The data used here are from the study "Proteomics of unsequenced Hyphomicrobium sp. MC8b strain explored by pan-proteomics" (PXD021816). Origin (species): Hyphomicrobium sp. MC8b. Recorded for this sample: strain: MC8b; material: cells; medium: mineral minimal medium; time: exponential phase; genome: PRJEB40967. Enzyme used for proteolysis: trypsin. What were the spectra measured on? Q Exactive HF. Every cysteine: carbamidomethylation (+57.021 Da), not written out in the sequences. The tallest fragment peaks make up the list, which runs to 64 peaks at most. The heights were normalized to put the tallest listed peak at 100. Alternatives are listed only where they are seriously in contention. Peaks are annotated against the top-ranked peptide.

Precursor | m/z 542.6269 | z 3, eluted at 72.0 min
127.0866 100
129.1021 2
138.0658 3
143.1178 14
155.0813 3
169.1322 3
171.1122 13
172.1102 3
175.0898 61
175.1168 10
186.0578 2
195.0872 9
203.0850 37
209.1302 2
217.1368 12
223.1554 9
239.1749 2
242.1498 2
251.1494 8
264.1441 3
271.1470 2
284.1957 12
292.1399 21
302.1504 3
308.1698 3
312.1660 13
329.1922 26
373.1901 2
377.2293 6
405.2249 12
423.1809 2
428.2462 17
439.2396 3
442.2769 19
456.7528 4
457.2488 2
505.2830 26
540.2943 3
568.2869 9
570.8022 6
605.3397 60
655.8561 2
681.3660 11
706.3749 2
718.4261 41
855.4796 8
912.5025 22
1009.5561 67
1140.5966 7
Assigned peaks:
* 175.12 = y1
* 329.19 = y3
* 442.28 = y4
* 605.34 = y5
* 718.43 = y6
* 855.48 = y7
* 428.25 = y7 2+
* 912.50 = y8
* 456.75 = y8 2+
* 1009.56 = y9
* 505.28 = y9 2+
* 1140.60 = y10
* 570.80 = y10 2+
* 655.86 = y12 2+
* 203.09 = b2
* 373.19 = b4
* 312.17 = y3-NH3
* 175.09 = a2
* 127.09 = internal PG-CO
* 143.12 = internal LG-CO
* 155.08 = internal PG
* 171.11 = internal LG
* 195.09 = internal GH
* 223.16 = internal HI-CO
* 251.15 = internal HI
* 284.20 = internal LGI
* 292.14 = internal PGH
* 302.15 = internal MLG
* 308.17 = internal GHI
* 405.22 = internal PGHI
* 423.18 = internal MPGH
* 568.29 = internal PGHIY
* 681.37 = internal PGHIYL
Plausible peptides:
1) AMLGIMPGHIYLPGR (0.99)
Modified residues: none | Formula: C74H120N20O17S2 | Theoretical neutral mass: 1624.8582 Da | Precursor error: +0.4 ppm | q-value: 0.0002 | Neutral mass: 1624.859 Da | Residues the ladder does not order: A1-M2, P13-G14